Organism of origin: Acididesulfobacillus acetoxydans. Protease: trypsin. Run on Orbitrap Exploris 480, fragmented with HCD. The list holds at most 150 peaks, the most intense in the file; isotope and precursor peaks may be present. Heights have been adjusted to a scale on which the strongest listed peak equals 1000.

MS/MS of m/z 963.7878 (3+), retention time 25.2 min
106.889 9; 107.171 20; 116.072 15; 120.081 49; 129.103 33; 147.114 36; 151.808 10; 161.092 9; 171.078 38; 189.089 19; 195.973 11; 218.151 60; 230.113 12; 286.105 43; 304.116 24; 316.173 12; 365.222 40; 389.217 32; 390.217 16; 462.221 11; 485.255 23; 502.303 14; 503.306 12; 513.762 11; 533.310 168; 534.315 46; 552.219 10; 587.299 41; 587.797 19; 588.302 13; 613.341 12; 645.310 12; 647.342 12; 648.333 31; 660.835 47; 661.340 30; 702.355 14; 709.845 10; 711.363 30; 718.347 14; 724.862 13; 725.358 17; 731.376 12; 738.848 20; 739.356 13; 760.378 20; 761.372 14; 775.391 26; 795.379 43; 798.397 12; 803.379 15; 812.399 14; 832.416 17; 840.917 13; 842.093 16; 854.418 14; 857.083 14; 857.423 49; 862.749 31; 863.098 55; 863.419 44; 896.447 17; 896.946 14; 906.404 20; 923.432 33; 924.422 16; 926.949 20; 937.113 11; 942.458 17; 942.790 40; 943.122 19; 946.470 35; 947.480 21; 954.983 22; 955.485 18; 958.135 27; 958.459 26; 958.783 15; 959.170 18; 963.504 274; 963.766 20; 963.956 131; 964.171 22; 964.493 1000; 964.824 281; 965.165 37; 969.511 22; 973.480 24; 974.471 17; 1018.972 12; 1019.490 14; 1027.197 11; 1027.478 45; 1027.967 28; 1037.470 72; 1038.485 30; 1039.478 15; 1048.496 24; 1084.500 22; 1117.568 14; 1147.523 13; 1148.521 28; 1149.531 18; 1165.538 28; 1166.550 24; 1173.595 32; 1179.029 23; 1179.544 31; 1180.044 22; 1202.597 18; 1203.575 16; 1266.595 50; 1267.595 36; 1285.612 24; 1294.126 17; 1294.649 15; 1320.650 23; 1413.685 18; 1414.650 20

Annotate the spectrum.
147.114 = y1 +K, 218.151 = y2 +A, 365.222 = y3 +F, 533.310 = y5 +PA, 648.333 = y6 +D, 795.379 = y7 +M[Oxidation], 923.432 = y8 +Q, 462.221 = y8++, 1037.470 = y9 +N, 1165.538 = y10 +Q, 1266.595 = y11 +T, 862.749 = y24+++, 189.089 = b2 +ST, 304.116 = b3 +D, 973.480 = b10, 738.848 = b15++, 812.399 = b16++ +F, 926.949 = b18++ +TQ, 1179.029 = b22++, 129.103 = y1-H2O, 731.376 = y7-CH4SO, 906.404 = y8-NH3, 1147.523 = y10-H2O, 1148.521 = y10-NH3, 857.423 = y15-NH3++, 171.078 = b2-H2O, 286.105 = b3-H2O, 803.379 = b16-H2O++, 854.418 = b17-NH3++, 161.092 = a2, 942.458 = p-CH4SO+++, 120.081 = immonium F, 534.315 = y5 iso1, 739.356 = b15++ iso1, 942.790 = p-CH4SO+++ iso1, 943.122 = p-CH4SO+++ iso2, 1149.531 = y10-NH3 iso1, 1166.550 = y10 iso1, 1267.595 = y11 iso1

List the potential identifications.
STDPGSKDKGGELGFFTQNQM[Oxidation]DPAFAK
Confidence: 0.99